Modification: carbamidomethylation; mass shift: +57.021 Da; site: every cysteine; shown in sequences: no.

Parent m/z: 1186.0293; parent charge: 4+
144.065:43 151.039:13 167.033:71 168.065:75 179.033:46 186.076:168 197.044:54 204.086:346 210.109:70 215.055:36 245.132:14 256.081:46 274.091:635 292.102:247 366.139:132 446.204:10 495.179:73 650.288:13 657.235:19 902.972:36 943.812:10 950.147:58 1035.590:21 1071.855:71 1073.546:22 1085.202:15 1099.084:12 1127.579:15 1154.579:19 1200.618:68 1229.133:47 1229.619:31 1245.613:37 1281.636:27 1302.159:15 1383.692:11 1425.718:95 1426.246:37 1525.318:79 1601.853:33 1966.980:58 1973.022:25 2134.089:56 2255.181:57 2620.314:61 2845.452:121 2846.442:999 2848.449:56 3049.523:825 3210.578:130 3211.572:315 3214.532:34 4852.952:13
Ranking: none found
Observed mass: 4740.088 Da

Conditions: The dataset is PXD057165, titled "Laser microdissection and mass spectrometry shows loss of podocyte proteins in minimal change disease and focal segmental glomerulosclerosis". The sample was taken from Homo sapiens. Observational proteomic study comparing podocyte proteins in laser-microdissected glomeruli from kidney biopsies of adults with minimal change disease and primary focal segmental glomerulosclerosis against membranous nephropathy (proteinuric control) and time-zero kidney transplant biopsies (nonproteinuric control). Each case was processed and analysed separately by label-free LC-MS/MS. Recorded for this sample: material: kidney glomeruli (laser-microdissected, FFPE biopsy); clinical group: membranous nephropathy. Digestion was done with trypsin. Measurements were performed with Q Exactive as the instrument.